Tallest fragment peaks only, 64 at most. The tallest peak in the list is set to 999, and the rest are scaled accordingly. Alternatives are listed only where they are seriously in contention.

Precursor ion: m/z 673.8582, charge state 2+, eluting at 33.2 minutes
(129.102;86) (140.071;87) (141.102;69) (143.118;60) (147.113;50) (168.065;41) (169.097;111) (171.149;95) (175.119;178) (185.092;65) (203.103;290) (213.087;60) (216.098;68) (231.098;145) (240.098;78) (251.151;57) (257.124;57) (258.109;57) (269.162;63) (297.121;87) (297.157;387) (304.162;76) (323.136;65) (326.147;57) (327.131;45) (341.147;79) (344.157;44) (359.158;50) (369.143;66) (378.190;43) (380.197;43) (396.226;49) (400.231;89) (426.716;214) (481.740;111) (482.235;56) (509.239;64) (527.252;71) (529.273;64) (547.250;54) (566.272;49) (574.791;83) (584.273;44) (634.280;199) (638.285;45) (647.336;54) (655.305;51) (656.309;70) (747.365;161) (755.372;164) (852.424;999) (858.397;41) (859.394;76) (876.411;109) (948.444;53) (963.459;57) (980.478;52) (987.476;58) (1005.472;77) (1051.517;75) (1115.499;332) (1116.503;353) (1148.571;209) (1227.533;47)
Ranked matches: {"VVPAQPPEEGPAR": "almost certain"}
Mods: none
Formula: C59H95N17O19
Error: +2.1 ppm
Matched intensity: 43%
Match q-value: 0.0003
Neutral mass: 1345.702 Da
Peak identities: a2+ = 171.15, y1+ = 175.12, int(PAQ) = 297.16, y7++ = 378.19, int(VPAQ) = 396.23, y4+ = 400.23, y8++ = 426.72, y9-H2O++ = 481.74, y9-NH3++ = 482.24, y5+ = 529.27, y11-NH3++ = 566.27, y11++ = 574.79, y7+ = 755.37, y8+ = 852.42, y9-NH3+ = 963.46, y9+ = 980.48, b10-NH3+ = 987.48, y10+ = 1051.52, y11+ = 1148.57

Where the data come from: The biological source of the sample is Zalophus californianus. Conditions of this sample: material: cerebrospinal fluid; setting: stranded animals in rehabilitation, collected post-mortem. The proteins had been digested by trypsin. The instrument was Orbitrap Fusion Lumos.